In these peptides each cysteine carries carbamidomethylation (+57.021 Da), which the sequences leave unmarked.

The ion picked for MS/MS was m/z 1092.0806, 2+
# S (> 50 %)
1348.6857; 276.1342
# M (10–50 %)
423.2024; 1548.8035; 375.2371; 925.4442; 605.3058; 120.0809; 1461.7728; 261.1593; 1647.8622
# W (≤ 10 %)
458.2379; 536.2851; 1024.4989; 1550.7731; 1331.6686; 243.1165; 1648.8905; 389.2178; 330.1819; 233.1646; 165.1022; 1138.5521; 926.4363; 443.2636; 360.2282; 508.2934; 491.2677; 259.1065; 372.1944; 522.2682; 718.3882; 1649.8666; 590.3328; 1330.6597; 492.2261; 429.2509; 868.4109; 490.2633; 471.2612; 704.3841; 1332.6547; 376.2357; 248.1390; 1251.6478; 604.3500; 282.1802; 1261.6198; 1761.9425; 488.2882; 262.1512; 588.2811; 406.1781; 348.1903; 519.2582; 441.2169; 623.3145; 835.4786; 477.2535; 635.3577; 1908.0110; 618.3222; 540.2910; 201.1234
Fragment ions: 1348.6857 y(12)+, 276.1342 b(2)+, 423.2024 b(3)+, 1548.8035 y(14)+, 375.2371 y(3)+, 925.4442 y(8)+, 120.0809 Imm-F, 1461.7728 y(13)+, 261.1593 int FL, 1647.8622 y(15)+, 536.2851 b(4)+, 1024.4989 y(9)+, 1331.6686 y(12)-NH3+, 389.2178 int QFL, 233.1646 int FL-CO, 1138.5521 y(10)+, 360.2282 int FLV, 508.2934 a(4)+, 259.1065 b(2)-NH3+, 1330.6597 y(12)-H2O+, 868.4109 y(7)+, 490.2633 y(4)+, 704.3841 b(6)-H2O+, 248.1390 a(2)+, 1251.6478 y(11)+, 488.2882 int QFLV, 262.1512 y(2)+, 406.1781 b(3)-NH3+, 519.2582 b(4)-NH3+, 835.4786 b(7)+, 635.3577 b(5)+, 1908.0110 y(17)+, 618.3222 y(5)+, 201.1234 int SL
Suggested sequence: FQFLVSLPLNVGSYQDLRS (0.99)
Modified residues: none | Molecular formula: C101H155N25O29 | Calculated mass: 2182.1423 Da | Precursor error: +2.0 ppm | Bond coverage: 15 of 18 | Measured neutral mass: 2182.147 Da

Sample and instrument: Conditions of this sample: run type: standard. Precursors were fragmented using HCD. Material: synthetic peptides.